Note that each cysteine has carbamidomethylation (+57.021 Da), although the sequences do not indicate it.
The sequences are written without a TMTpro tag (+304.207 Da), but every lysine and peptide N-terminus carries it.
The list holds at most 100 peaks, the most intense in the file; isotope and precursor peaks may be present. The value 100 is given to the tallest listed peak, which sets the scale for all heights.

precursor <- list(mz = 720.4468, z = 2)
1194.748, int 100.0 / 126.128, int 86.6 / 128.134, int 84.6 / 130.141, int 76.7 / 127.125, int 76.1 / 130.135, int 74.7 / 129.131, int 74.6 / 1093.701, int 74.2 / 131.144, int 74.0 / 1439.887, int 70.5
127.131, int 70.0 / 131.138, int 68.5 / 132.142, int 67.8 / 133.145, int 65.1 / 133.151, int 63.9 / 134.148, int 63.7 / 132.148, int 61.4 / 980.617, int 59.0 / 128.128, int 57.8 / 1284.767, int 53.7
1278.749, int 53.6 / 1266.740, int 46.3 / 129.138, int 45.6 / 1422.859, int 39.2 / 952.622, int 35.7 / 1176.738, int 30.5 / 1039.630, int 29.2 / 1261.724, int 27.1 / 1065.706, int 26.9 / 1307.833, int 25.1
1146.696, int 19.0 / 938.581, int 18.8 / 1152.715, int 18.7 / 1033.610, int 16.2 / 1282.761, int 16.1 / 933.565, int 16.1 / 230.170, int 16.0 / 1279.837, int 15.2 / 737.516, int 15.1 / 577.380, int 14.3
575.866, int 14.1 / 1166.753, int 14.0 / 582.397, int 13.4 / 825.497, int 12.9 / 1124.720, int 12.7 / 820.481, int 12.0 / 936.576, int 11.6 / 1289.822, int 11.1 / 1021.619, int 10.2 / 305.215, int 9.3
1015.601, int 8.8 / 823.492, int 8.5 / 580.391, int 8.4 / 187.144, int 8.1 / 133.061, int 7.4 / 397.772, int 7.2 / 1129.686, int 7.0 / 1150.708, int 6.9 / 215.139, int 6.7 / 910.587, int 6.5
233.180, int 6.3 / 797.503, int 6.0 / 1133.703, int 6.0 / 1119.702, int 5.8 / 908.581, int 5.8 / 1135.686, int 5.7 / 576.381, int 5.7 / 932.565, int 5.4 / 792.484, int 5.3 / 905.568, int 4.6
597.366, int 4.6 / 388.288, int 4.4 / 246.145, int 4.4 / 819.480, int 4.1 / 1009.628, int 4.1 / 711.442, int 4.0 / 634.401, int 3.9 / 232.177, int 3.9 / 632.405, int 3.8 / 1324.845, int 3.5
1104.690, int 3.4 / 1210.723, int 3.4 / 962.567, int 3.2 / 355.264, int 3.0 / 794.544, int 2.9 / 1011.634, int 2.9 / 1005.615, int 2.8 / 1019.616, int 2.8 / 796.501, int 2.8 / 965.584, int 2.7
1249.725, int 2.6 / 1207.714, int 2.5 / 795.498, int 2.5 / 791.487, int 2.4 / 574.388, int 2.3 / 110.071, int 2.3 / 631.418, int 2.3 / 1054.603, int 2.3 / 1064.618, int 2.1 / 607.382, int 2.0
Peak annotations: reporter ion (126.13), reporter ion (127.13), reporter ion (127.13), reporter ion (128.13), reporter ion (128.13), reporter ion (129.13), reporter ion (129.14), reporter ion (130.14), reporter ion (130.14), reporter ion (131.14), reporter ion (131.14), reporter ion (132.14), reporter ion (132.15), reporter ion (133.15), reporter ion (133.15), reporter ion (134.15), y2 (246.15), tag ion (305.22), parent-H2O++ (711.44), b1 (737.52), b2 (794.54), a3 (952.62), b3 (980.62), a4 (1065.71), b4 (1093.70), a5 (1166.75), b5-H2O (1176.74), b5 (1194.75), a6 (1279.84), b6-H2O (1289.82), b6 (1307.83), parent (1439.89)
Candidates, best first:
* KGWLTIN (95%)
Modified residues: only the fixed ones
Chemical formula: C55[13C]14H112N12[15N]4O16
Theoretical neutral mass: 1438.8793 Da
Error: -0.2 ppm
Explained intensity: 70%
Bonds covered: 6 of 6
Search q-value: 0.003
Source protein: Dynamin-1 (Dnm1, P21575)
Observed mass: 1438.879 Da
Peptide ends: one end was not made by the enzyme

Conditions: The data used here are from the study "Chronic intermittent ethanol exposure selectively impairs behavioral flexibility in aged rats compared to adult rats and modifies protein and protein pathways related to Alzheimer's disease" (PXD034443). Taxonomy: Rattus norvegicus. Conditions of this sample: material: hippocampus; time: young adult (8 weeks old at start); tmt mix: ethanol gavage and water gavage rats; fraction: 21. Digested with trypsin. Which instrument? Q Exactive HF.